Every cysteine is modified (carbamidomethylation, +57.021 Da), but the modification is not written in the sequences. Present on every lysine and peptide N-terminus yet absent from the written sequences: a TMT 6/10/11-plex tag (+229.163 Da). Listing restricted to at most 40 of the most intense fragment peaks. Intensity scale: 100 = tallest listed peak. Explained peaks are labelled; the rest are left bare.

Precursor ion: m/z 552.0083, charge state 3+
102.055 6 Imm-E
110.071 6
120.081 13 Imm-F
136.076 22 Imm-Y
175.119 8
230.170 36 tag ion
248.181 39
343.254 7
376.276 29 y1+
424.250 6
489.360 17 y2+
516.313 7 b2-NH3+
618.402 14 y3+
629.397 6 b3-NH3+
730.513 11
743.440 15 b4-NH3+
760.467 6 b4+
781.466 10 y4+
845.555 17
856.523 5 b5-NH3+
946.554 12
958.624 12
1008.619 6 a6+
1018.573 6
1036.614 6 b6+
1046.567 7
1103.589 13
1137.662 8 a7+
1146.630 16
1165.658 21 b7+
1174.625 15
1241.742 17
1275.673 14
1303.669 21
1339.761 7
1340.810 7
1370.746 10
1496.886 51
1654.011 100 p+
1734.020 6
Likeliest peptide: FRLNLYELK (prob. 99%)
PTMs: only the fixed ones
Precursor mass error: +0.7 ppm
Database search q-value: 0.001
Protein: Proteasome subunit beta type-3 (PSMB3, P49720)
Neutral mass: 1653.003 Da

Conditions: The sample analysed here came from Homo sapiens. Recorded for this sample: material: esophageal biopsy; multiplexed: Barrett's esophagus, paired adjacent normal and non-Barrett's control biopsies. Protein digestion was performed with trypsin. Spectrometer: Q Exactive HF-X. Processing: isotope clusters collapsed and converted to charge 1; other peaks left as measured.